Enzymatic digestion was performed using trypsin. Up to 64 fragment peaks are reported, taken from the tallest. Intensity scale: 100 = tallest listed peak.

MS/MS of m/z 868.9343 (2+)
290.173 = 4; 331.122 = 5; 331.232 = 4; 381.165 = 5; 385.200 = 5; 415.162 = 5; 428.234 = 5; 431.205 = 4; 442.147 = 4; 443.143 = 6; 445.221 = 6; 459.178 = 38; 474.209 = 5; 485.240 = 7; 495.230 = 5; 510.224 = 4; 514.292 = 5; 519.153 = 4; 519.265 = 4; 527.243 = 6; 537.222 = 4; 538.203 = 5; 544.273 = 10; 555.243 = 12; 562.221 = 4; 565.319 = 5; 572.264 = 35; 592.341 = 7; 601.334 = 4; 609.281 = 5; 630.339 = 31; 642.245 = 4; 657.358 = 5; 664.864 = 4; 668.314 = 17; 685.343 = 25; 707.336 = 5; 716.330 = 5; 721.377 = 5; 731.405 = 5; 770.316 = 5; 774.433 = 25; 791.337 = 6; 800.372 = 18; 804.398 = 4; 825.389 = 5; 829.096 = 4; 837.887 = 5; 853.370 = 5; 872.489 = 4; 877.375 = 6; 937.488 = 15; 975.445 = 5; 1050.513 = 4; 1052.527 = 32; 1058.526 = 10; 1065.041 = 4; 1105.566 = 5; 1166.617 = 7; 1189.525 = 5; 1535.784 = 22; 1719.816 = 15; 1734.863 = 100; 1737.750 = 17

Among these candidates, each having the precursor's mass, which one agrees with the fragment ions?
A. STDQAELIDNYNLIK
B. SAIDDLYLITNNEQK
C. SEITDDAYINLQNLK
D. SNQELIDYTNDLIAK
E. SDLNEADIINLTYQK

Final answer: D, SNQELIDYTNDLIAK.

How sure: 0.98
Marked peaks: 331.23 y3, 774.43 y7, 937.49 y8, 1052.53 y9, 1535.78 y13, 459.18 b4, 572.26 b5, 685.34 b6, 800.37 b7, 442.15 b4-NH3, 555.24 b5-NH3, 668.31 b6-NH3, 331.12 int TND